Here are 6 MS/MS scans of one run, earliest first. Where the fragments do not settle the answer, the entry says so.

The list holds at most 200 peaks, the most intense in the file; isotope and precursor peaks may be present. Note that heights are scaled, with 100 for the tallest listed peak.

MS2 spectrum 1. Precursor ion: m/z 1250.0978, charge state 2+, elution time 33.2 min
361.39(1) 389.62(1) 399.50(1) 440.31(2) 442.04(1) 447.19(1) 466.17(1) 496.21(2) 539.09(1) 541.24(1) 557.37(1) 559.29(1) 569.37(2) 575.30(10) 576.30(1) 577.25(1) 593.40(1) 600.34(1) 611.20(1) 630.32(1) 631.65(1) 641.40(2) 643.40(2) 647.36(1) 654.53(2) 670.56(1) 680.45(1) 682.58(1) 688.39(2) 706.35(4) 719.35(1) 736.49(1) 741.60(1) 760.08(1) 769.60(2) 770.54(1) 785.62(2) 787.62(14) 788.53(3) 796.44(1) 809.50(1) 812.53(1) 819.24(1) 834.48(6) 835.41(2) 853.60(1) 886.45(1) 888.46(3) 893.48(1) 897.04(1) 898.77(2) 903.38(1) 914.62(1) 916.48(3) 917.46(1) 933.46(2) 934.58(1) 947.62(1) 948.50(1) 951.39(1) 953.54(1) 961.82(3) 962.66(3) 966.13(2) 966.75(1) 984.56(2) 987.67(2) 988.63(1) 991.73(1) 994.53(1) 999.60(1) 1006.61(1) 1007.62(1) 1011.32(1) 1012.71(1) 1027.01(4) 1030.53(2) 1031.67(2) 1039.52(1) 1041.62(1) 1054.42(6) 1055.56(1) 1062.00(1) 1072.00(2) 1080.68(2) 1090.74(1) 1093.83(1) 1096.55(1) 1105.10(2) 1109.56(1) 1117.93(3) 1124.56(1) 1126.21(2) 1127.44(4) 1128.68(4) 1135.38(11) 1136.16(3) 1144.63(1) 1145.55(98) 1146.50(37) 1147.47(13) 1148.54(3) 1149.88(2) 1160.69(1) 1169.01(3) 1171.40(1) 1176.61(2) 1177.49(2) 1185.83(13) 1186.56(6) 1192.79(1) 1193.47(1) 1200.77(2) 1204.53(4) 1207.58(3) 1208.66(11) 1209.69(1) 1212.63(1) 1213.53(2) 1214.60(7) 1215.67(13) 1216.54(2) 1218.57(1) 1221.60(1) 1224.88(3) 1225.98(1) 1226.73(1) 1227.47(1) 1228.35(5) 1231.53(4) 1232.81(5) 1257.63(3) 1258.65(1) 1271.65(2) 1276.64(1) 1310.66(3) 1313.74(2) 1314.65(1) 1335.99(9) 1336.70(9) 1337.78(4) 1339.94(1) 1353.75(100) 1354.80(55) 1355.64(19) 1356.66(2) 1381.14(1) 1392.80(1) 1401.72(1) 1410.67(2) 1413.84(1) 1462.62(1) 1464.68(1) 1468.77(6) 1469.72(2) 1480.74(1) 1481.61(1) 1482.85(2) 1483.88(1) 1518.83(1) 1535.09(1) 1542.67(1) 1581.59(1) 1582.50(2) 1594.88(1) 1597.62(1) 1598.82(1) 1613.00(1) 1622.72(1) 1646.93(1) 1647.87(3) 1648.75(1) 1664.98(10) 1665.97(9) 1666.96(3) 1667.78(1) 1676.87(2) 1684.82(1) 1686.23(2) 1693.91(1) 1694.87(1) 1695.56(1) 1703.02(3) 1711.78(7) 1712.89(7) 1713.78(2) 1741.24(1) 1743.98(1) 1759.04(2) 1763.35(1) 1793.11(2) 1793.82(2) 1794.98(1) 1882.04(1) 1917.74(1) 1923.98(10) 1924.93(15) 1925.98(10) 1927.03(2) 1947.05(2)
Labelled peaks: y5 = 575.30 | y5 isotope = 576.30 | b7 = 706.35 | y7-H2O = 769.60 | y7-H2O isotope = 770.54 | y7 = 787.62 | y7 isotope = 788.53 | b8 = 834.48 | b8 isotope = 835.41 | y18²⁺ = 961.82 | y9 = 987.67 | y9 isotope = 988.63 | b11-H2O = 1127.44 | b11-NH3 = 1128.68 | y21²⁺ = 1135.38 | b11 = 1145.55 | b11 isotope = 1146.50 | y11 = 1185.83 | a12 = 1214.60 | y13-H2O = 1335.99 | y13-NH3 = 1336.70 | y13-NH3 isotope = 1337.78 | y13 = 1353.75 | y13 isotope = 1354.80 | b14 = 1410.67 | y14 = 1468.77 | y14 isotope = 1469.72 | y16-NH3 = 1647.87 | y16-NH3 isotope = 1648.75 | y16 = 1664.98 | y16 isotope = 1665.97 | b17 = 1711.78 | b17 isotope = 1712.89 | y17 = 1793.11 | b19 = 1923.98
Assignment: GGDMSEEKPVDPAPTTVPDGENKK with an M+1 precursor - 0.95
Modifications: none
Theoretical neutral mass: 2497.1642 Da
Matched intensity: 59%
Cleavages seen: 11 of 23
Neutral mass: 2498.181 Da (M+1 peak)
Residues the ladder does not order: G1-D3, M4-E6, P9-V10, P12-A13, T16-V17, P18-D19, G20-K24

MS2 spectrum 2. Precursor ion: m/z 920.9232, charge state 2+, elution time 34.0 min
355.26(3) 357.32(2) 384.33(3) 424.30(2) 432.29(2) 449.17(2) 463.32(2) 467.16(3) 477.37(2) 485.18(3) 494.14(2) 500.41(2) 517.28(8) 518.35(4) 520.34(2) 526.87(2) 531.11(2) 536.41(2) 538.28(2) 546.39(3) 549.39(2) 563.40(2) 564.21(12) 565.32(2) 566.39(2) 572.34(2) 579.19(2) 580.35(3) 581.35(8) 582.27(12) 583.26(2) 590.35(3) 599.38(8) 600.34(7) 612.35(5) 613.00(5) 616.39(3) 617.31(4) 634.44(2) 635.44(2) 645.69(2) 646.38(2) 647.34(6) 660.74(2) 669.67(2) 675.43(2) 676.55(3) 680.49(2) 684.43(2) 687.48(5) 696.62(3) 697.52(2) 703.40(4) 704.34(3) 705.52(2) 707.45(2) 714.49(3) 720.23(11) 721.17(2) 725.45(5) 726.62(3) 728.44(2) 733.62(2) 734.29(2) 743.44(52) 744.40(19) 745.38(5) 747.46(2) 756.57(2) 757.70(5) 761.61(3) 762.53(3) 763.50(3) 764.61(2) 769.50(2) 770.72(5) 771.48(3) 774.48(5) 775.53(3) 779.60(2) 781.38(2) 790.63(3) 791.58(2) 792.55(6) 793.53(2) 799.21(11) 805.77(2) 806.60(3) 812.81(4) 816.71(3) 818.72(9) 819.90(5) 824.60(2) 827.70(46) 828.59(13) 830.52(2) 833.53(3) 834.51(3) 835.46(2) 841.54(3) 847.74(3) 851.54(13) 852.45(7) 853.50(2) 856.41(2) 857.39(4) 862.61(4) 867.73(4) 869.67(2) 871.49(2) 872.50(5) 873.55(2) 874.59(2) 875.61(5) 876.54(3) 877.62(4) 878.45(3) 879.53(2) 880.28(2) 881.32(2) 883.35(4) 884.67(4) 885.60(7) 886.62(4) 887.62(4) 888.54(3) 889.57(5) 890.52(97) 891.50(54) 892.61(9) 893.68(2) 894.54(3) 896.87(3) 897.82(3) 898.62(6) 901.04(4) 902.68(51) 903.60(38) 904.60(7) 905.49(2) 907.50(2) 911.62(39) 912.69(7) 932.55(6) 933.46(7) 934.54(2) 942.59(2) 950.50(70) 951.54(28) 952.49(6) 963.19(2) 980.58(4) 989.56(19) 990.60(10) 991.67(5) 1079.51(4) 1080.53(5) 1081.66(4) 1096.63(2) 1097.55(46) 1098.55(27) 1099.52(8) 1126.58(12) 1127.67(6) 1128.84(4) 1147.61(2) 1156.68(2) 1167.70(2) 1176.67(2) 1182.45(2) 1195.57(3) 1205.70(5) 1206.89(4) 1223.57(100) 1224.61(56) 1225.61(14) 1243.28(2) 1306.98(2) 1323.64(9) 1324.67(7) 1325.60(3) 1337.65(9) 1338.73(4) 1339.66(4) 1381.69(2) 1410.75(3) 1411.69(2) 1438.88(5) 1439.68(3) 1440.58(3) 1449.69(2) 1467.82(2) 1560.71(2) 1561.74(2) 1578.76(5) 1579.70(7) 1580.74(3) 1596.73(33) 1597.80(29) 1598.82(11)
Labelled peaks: y3-H2O = 355.26 | b6-H2O = 485.18 | y5 = 517.28 | y10²⁺ = 564.21 | b7-H2O = 599.38 | b7 = 617.31 | y6 = 646.38 | y13²⁺ = 720.23 | y7 = 743.44 | y7 isotope = 744.40 | y15²⁺ or b16²⁺ = 799.21 | y16-H2O²⁺ = 818.72 | y16²⁺ = 827.70 | b9 = 851.54 | b9 isotope = 852.45 | y8-H2O = 872.50 | y8 = 890.52 | y8 isotope = 891.50 | prec-H2O²⁺ = 911.62 | b10-H2O = 932.55 | b10-NH3 = 933.46 | b10-NH3 isotope = 934.54 | b10 = 950.50 | b10 isotope = 951.54 | y9 = 989.56 | y9 isotope = 990.60 | b11-H2O = 1079.51 | b11-NH3 = 1080.53 | b11-NH3 isotope = 1081.66 | b11 = 1097.55 | b11 isotope = 1098.55 | y10 = 1126.58 | y10 isotope = 1127.67 | b12-H2O = 1176.67 | y11 = 1223.57 | y11 isotope = 1224.61 | b13 = 1323.64 | b13 isotope = 1324.67 | y12 = 1337.65 | y12 isotope = 1338.73 | b15-H2O = 1449.69 | y15 or b16 = 1596.73
Assignment: GEGGTTNPHVFPEGSEPK with an M+1 precursor - 0.75
Neutral mass: 1839.832 Da (M+1 peak)

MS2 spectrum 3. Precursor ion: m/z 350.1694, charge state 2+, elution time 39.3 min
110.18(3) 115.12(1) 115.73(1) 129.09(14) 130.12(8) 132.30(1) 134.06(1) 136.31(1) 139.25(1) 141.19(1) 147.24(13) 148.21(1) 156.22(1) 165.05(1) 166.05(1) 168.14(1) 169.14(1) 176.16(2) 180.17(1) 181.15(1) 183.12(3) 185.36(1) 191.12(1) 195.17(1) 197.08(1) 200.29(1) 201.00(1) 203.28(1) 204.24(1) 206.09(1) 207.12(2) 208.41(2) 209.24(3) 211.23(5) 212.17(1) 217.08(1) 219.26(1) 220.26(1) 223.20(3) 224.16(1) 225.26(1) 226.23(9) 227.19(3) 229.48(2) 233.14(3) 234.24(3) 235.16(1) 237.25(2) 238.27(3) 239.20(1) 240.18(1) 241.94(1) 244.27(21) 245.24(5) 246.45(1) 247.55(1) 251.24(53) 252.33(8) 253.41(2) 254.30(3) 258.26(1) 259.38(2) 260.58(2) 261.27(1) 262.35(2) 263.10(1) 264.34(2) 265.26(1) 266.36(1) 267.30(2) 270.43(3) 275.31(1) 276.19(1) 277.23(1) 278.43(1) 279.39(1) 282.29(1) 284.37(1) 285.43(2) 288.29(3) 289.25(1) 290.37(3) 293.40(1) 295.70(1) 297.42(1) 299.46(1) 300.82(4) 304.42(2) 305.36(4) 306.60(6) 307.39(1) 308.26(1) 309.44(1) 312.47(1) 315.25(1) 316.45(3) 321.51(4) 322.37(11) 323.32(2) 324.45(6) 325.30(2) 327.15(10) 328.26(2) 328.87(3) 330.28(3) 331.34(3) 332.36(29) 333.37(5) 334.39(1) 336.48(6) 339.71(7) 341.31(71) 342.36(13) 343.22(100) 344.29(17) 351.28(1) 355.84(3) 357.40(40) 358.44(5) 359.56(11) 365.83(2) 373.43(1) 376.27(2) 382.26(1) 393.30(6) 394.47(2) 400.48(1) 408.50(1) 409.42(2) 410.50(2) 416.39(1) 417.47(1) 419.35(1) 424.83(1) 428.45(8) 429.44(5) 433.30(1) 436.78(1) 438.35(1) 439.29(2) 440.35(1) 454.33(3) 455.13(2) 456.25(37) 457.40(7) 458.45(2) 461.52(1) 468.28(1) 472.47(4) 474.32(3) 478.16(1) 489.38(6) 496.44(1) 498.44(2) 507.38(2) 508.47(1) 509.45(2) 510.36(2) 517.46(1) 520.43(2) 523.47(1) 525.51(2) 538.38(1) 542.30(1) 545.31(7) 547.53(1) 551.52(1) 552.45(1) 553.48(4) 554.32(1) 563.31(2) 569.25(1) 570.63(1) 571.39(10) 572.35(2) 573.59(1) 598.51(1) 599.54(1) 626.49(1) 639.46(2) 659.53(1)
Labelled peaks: y1-H2O = 129.09 | y1 = 147.24 | b3-H2O or y2-H2O = 226.23 | y2 or b3 = 244.27 | y3 = 359.56 | y4 or b5 = 456.25
Assignment: EGGPDPK - 0.80
Neutral mass: 698.324 Da

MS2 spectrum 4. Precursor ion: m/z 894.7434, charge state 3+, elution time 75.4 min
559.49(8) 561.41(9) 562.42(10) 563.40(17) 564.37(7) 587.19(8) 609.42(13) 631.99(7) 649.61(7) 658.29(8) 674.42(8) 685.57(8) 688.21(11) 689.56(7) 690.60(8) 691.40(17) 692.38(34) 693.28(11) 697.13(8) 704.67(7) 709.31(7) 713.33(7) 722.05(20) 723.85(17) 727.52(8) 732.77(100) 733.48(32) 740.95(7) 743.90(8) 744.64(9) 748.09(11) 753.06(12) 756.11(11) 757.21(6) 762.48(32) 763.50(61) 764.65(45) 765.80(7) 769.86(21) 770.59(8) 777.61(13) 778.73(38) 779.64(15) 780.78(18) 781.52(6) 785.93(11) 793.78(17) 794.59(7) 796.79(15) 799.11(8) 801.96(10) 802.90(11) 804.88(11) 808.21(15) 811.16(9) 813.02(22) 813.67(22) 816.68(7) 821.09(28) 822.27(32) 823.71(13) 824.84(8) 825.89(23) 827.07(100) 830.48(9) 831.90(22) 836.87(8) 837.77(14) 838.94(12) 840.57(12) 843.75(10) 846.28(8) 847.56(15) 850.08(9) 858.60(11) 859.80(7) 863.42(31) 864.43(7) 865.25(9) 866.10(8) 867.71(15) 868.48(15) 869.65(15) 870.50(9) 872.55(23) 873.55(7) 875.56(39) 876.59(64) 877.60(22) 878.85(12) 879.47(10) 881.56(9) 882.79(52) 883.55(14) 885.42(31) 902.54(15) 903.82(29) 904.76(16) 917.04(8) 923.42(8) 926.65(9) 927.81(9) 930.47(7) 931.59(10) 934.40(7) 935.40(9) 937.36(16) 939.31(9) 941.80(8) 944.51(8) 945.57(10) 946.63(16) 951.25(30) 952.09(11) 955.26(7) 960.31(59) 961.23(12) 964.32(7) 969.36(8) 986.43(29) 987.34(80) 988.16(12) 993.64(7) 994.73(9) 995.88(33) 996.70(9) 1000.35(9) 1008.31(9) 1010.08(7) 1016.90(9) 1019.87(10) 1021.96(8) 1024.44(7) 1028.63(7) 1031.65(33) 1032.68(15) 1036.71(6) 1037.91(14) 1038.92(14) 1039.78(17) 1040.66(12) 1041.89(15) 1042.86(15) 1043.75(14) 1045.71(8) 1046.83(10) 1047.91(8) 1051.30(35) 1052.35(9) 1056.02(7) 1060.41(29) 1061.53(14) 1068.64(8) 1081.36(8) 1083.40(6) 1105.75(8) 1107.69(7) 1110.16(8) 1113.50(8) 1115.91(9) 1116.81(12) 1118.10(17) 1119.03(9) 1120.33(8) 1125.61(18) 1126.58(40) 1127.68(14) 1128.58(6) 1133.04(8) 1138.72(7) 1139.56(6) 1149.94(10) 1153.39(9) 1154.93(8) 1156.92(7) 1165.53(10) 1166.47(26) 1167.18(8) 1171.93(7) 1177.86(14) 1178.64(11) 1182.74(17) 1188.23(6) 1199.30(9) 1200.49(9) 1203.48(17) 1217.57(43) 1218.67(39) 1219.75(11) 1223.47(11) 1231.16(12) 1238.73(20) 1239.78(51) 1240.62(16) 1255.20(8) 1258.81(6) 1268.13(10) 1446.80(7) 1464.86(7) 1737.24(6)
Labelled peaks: y5 = 563.40 | y5 isotope = 564.37 | b9²⁺ or a4 = 609.42 | y6-H2O = 674.42 | y6 = 692.38 | y6 isotope = 693.28 | b11²⁺ = 722.05 | y13²⁺ = 732.77 | y7 = 763.50 | b12²⁺ = 778.73 | b13²⁺ = 822.27 | y8 = 876.59 | y8 isotope = 877.60 | b14²⁺ = 903.82 | b7 = 944.51 | b15-H2O²⁺ = 951.25 | b15²⁺ = 960.31 | b16²⁺ = 995.88 | b8 = 1031.65 | b8 isotope = 1032.68 | b17-H2O²⁺ = 1051.30 | b17²⁺ = 1060.41 | y10 = 1126.58 | y10 isotope = 1127.68 | b9 = 1217.57 | b9 isotope = 1218.67 | y11 or b20²⁺ = 1239.78 | y13-H2O = 1446.80 | y13 = 1464.86
Assignment: YYFYHGLSWPQLSYIAEDEDGK with an M+1 precursor - 0.40; else YYFYHGLSWPQ[+0.9840]LSYIAEDENGK with an M+1 precursor - 0.25; else YYFYHGLSWPQ[+0.9840]LSYIAEDEN[+0.9840]GK - 0.10; else YYFYHGLSWPQLSYIAEDEN[+0.9840]GK with an M+1 precursor - 0.05
Neutral mass: 2681.208 Da (M+1 peak)

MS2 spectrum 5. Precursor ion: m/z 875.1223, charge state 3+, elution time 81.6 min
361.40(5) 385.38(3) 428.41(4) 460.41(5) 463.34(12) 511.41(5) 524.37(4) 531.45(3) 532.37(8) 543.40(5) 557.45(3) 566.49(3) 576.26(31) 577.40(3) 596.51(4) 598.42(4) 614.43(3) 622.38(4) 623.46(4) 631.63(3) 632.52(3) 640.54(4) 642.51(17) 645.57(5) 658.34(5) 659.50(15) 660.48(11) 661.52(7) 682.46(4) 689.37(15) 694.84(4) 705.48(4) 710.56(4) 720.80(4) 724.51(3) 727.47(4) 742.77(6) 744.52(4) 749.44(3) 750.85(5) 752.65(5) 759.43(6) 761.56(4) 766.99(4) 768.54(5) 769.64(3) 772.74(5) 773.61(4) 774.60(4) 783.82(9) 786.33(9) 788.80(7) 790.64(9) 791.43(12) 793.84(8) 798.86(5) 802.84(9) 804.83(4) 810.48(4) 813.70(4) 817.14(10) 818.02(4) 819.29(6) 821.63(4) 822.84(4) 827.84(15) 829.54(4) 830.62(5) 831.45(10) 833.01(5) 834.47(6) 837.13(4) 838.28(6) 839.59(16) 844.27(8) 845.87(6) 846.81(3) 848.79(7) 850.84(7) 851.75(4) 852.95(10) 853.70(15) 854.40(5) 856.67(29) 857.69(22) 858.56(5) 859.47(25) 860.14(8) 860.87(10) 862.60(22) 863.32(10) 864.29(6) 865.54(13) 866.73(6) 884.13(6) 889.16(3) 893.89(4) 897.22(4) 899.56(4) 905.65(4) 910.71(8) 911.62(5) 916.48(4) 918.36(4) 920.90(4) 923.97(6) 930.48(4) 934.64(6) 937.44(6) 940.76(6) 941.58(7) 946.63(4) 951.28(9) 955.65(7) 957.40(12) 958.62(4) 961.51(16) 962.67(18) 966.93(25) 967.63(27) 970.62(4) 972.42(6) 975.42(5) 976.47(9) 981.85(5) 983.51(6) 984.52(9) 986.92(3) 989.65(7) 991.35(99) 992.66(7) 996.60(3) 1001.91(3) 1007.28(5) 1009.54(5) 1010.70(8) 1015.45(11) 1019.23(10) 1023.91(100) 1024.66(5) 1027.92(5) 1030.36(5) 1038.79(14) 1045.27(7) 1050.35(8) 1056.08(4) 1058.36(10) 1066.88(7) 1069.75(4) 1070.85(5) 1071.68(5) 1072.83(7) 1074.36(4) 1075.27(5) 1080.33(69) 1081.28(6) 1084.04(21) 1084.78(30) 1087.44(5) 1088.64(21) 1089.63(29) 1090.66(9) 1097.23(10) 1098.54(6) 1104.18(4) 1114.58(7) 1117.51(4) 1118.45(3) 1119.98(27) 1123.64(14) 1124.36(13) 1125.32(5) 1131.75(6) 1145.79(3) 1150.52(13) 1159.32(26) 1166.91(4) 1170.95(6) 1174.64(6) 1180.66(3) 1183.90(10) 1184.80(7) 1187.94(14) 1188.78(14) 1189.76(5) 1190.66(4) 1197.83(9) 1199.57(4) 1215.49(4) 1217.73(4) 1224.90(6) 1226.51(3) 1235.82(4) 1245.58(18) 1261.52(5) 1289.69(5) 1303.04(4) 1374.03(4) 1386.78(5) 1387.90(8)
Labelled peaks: y5 = 463.34 | y6 = 576.26 | y6 isotope = 577.40 | y7 = 689.37 | b8-NH3 = 786.33 | b18²⁺ = 967.63 | b19²⁺ = 1023.91 | b20²⁺ = 1080.33 | b21²⁺ = 1124.36 | y23²⁺ = 1197.83
Assignment: N[+0.9840]IMALSDGGKLYRTDLALILSAGDN with an M+1 precursor - 0.80; else NIMALSDGGKLYRTDLALILSAGDN with an M+2 precursor - 0.10
Neutral mass: 2622.345 Da (M+1 peak)

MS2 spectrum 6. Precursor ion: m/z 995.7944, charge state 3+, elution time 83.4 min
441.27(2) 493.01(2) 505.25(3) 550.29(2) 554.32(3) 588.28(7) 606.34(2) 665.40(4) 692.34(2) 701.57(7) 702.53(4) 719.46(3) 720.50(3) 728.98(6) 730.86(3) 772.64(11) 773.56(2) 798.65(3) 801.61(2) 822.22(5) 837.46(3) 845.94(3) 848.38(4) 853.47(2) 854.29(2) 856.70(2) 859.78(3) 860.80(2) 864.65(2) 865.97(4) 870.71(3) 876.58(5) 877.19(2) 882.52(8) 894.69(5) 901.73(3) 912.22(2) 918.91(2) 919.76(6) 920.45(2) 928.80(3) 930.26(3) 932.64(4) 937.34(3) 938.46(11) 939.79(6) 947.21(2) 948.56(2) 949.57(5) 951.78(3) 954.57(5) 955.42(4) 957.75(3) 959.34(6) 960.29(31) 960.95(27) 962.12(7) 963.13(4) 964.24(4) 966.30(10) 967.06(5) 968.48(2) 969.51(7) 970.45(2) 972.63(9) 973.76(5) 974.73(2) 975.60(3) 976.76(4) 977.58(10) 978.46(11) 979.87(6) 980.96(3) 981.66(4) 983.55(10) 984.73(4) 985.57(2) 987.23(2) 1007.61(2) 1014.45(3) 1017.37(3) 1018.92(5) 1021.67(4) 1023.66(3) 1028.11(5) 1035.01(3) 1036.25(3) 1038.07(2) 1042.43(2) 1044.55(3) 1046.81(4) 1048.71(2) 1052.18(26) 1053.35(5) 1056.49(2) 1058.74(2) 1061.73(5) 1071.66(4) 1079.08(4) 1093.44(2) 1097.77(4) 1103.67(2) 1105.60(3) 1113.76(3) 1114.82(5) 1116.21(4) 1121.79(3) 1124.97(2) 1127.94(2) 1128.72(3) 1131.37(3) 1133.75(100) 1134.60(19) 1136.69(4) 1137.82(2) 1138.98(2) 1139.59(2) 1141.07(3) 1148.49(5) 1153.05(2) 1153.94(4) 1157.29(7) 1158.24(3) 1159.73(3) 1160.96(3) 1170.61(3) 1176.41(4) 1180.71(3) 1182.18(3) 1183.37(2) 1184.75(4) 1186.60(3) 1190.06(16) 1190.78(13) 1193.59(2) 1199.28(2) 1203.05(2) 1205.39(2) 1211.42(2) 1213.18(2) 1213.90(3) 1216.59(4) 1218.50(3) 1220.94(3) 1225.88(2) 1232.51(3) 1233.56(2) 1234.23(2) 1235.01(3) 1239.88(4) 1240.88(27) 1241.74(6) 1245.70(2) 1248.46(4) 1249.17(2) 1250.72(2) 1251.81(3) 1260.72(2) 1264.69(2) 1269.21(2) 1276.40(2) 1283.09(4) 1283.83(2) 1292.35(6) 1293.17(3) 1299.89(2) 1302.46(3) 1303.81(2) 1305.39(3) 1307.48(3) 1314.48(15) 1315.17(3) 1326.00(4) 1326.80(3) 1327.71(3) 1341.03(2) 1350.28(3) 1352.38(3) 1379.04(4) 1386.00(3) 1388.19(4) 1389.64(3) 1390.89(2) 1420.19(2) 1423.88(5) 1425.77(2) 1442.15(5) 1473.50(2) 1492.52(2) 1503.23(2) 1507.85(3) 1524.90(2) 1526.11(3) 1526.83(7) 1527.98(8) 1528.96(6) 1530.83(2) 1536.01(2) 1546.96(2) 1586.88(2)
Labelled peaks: b4 = 505.25 | b5 = 606.34 | b6 = 719.46 | y13²⁺ = 772.64 | b7 = 882.52 | y18²⁺ = 1052.18 | y19²⁺ = 1133.75 | y20²⁺ = 1190.78 | y21²⁺ = 1240.88 | y22²⁺ or a11 = 1314.48
Assignment: DLEFTIYDDDDVSPFLDGLEERPQ[+0.9840]R - 0.35
Neutral mass: 2984.361 Da

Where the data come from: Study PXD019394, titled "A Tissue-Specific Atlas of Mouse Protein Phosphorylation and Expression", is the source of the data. Source species: Mus musculus. Sample conditions: run type: fraction series; material: brain; extract: whole proteome, in-gel tryptic digest; fraction: 10. Proteolysis: trypsin. Instrument: LTQ Orbitrap; fragmentation: CID. Fragment tolerance: 0.5 m/z.